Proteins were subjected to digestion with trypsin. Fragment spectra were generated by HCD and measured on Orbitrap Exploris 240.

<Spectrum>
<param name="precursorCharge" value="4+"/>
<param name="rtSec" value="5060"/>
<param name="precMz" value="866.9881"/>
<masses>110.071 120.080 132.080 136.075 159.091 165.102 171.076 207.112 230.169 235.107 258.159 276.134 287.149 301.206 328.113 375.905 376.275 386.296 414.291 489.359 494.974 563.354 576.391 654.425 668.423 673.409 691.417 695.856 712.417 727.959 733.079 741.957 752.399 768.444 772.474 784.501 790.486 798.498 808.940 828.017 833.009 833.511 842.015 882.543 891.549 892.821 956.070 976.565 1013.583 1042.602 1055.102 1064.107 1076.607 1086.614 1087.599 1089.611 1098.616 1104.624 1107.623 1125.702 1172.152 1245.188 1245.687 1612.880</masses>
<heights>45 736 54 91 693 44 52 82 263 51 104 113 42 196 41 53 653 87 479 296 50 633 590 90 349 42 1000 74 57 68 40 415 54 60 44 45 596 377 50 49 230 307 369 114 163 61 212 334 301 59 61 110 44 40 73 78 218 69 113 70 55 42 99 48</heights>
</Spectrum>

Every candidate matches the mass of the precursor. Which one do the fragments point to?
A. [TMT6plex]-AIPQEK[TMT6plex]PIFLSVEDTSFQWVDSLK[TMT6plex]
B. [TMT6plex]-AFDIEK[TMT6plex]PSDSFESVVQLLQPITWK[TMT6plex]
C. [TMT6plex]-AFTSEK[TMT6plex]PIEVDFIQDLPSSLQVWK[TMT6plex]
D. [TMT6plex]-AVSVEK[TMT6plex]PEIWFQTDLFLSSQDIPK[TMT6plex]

Result: A, [TMT6plex]-AIPQEK[TMT6plex]PIFLSVEDTSFQWVDSLK[TMT6plex]. b and y ion matches: 22 for A, 3 for B, 3 for C and 2 for D.

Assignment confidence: near certain, 99%
Peak annotations:
- 120.08: Imm-F
- 159.09: Imm-W
- 207.11: internal SF-CO
- 230.17: intact tag
- 235.11: internal SF
- 276.13: internal FQ
- 301.21: b1+
- 376.28: y1+
- 386.30: a2+
- 414.29: b2+
- 489.36: y2+
- 563.35: b6++
- 576.39: y3+
- 668.42: b8++
- 673.41: y4-H2O+
- 691.42: y4+
- 712.42: internal PQEK[TMT6plex]
- 741.96: b9++
- 768.44: b5+
- 772.47: y5-H2O+
- 790.49: y5+
- 798.50: b10++
- 833.01: b11-H2O++
- 833.51: b11-H2O++ isotope
- 842.02: b11++
- 882.54: b12-H2O++
- 891.55: b12++
- 956.07: b13++
- 976.57: y6+
- 1013.58: b14++
- 1055.10: b15-H2O++
- 1064.11: b15++
- 1086.61: y7-H2O+
- 1087.60: y7-NH3+
- 1098.62: b16-H2O++
- 1104.62: y7+
- 1107.62: b16++
- 1125.70: b6+
- 1172.15: b17-H2O++
- 1245.19: b18++
- 1245.69: b18++ isotope